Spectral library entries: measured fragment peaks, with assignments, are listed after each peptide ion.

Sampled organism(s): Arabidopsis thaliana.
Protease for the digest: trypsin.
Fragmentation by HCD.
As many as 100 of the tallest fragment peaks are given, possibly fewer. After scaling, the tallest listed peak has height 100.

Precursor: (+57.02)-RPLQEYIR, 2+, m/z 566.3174
110.0710 <5>
112.0867 <12> immonium R-NH3
115.0868 <2>
116.0704 <6>
120.0806 <11>
127.0864 <59>
129.0660 <3>
129.1020 <20>
130.0861 <6>
130.0964 <2>
136.0755 <38> immonium Y
143.1178 <3>
147.1127 <10>
155.0812 <2>
155.1178 <4>
156.1132 <4>
158.0925 <10> y1-NH3
173.1274 <4>
175.1189 <58> y1
178.2189 <54>
178.2386 <21>
183.1492 <3> int. PL-CO
201.1227 <3>
203.1223 <4>
211.1450 <3> int. PL
214.1295 <4> b1
215.1374 <3>
240.0962 <3> int. QE-H2O
240.1346 <4>
243.1333 <3>
244.1658 <3>
249.1597 <3>
252.1709 <7>
257.1618 <3>
258.1094 <3> int. QE
258.1446 <8>
265.1184 <4> int. EY-CO
267.1136 <4>
268.1289 <3>
271.1772 <10> y2-NH3
275.1733 <4>
276.6659 <4> b4^2
288.2031 <6> y2
293.1131 <3> int. EY
339.2006 <3> int. PLQ
357.2307 <2>
390.2036 <3>
393.1756 <3>
400.2254 <3>
424.2657 <5> b3
451.2670 <18> y3
459.7584 <3> y7^2
465.7558 <12>
468.2432 <3> int. PLQE
500.3545 <4>
514.2817 <4>
526.7791 <3>
535.2679 <3>
536.7910 <8>
549.2909 <52>
551.2858 <2>
552.3259 <12> b4
557.8027 <11> p-NH3^2
580.3086 <6> y4
619.3190 <4>
620.2473 <3>
622.3020 <5>
631.3068 <4> int. PLQEY
637.2698 <2>
647.3126 <8>
650.3423 <3>
653.3754 <12> a5
657.3329 <4>
664.3412 <3> b5-NH3
681.3677 <43> b5
691.3409 <3> y5-NH3
708.3685 <13> y5
733.3392 <4>
738.3967 <3>
771.3770 <4>
782.3781 <6>
810.3757 <9>
816.4351 <15> a6
821.4481 <8> y6
827.4145 <3>
838.4147 <6>
844.4286 <34> b6
856.4089 <4>
862.3913 <4>
895.4717 <4>
901.4766 <5> y7-NH3
902.4230 <8>
903.4464 <3>
918.5034 <100> y7
918.7139 <4>
929.5193 <26> a7
943.4306 <3>
957.5168 <10> b7
975.5107 <7>
1072.5764 <14>
Confidence: 85%

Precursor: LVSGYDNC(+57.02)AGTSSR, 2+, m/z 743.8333
129.1022 <3>
129.3307 <2>
130.0867 <2>
136.0761 <10> immonium Y
141.6086 <3>
147.1129 <2>
162.4081 <2>
173.3037 <2>
175.1200 <4> y1
178.2211 <100>
178.2408 <18>
178.2508 <4>
179.9183 <2>
185.1656 <28> a2
185.1823 <3>
209.1397 <4>
213.1608 <15> b2
229.1170 <2>
262.1469 <3> y2
280.1320 <3>
284.1979 <9>
299.2356 <2>
303.2072 <2>
308.1244 <2> int. SGY
349.1859 <6> y3
355.2706 <5>
361.2103 <6>
383.2673 <7>
423.1500 <3> int. SGYD
450.2336 <3> y4
460.2776 <4>
507.2530 <11> y5
531.3143 <4>
578.2915 <11> y6
738.3237 <8> y7
852.3654 <22> y8
950.3525 <2> y9-NH3
967.3932 <18> y9
1000.5135 <3>
1001.5132 <4>
1130.4528 <7> y10
1187.4758 <15> y11
1250.5914 <3>
1256.4849 <4> y12-H2O
1274.5081 <46> y12
1401.9639 <3>
Confidence: 99%